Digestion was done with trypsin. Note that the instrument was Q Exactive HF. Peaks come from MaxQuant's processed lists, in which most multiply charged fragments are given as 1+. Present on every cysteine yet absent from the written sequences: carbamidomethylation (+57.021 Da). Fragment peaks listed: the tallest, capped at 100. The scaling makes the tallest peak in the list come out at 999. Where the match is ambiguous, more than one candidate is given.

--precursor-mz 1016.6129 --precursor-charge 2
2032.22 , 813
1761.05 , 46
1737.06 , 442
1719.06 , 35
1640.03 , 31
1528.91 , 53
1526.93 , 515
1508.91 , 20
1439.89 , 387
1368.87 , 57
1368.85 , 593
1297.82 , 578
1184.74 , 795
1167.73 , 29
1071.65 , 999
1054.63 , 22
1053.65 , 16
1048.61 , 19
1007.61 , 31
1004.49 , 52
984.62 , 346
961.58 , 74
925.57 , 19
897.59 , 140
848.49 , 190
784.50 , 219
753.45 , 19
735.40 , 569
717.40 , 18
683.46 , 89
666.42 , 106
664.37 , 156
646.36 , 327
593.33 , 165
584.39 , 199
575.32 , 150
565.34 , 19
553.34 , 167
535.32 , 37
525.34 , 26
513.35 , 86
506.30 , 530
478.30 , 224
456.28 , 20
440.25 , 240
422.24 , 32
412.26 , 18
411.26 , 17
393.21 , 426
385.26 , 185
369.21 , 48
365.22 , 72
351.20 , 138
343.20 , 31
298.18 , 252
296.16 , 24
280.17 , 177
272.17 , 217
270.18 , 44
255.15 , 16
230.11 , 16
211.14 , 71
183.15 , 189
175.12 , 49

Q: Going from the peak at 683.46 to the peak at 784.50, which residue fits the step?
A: The separation is 101.04, consistent with threonine (T) at residue mass 101.05.

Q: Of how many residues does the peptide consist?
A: 20 residues in total.

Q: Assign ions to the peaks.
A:
175.12 → y1+
272.17 → y2+
385.26 → y3+
513.35 → y4+
584.39 → y5+
683.46 → y6+
784.50 → y7+
897.59 → y8+
984.62 → y9+
1071.65 → y10+
1184.74 → y11+
1297.82 → y12+
1368.85 → y13+
1439.89 → y14+
1526.93 → y15+
1737.06 → y17+
296.16 → b3+
393.21 → b4+
506.30 → b5+
593.33 → b6+
664.37 → b7+
735.40 → b8+
848.49 → b9+
961.58 → b10+
1048.61 → b11+
1761.05 → b18+
255.15 → y2-NH3+
1053.65 → y10-H2O+
1054.63 → y10-NH3+
1508.91 → y15-H2O+
1719.06 → y17-H2O+
575.32 → b6-H2O+
646.36 → b7-H2O+
717.40 → b8-H2O+
365.22 → a4+
478.30 → a5+
565.34 → a6+
1007.61 → parent-H2O++
2032.22 → parent+
183.15 → internal LP-CO
211.14 → internal LP
230.11 → internal SAA
280.17 → internal PLS-H2O
298.18 → internal PLS
343.20 → internal LSAA
369.21 → internal PLSA
411.26 → internal LPLS
440.25 → internal PLSAA
553.34 → internal PLSAAL

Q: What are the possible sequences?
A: (pyro)-QALPLSAALLSSLTVAKLPR 99%

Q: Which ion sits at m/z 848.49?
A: m/z 848.49 represents b9+, namely the first 9 residues (QALPLSAAL), charge 1+.

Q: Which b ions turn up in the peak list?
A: b3, b4, b5, b6, b7, b8, b9, b10, b11 and b18.

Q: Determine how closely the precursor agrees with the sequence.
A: Compared with the calculated m/z (1016.6119), the error amounts to +1.0 ppm.